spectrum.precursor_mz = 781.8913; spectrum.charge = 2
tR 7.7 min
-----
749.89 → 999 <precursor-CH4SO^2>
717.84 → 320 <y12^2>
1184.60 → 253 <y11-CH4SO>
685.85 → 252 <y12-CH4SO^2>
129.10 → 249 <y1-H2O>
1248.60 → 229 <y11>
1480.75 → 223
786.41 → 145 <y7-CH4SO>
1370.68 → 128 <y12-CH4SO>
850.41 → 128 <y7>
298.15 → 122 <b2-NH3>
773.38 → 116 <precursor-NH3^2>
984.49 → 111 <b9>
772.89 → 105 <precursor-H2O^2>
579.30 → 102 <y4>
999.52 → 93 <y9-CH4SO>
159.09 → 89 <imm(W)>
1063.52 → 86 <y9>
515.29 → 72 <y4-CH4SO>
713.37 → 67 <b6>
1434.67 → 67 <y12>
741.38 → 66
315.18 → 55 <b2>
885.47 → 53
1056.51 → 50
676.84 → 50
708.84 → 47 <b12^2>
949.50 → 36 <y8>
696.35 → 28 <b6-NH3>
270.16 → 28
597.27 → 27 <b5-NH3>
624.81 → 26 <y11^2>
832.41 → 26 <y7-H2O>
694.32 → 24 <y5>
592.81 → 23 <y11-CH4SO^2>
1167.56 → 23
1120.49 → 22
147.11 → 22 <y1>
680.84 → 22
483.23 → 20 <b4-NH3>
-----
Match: KWGQNVGVDRM[Oxidation]EK 99%
Formula: C66H107N21O21S | Monoisotopic mass: 1561.7671 Da | From protein: Uncharacterized protein (SMACR_08587, A0A8S8ZQQ9) | Protein positions: 59-71 | Taxon: Sordaria macrospora | Precursor neutral mass: 1561.768 Da

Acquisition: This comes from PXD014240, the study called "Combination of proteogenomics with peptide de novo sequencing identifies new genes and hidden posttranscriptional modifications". The sample analysed here came from Sordaria macrospora. Experimental condition: strain: R19027 (wild type); genotype: wild type; genome: PRJNA391581; material: mycelium; time: 7 days; medium: BMM liquid medium; method: trypsin digestion, pH 8. The protease here was trypsin.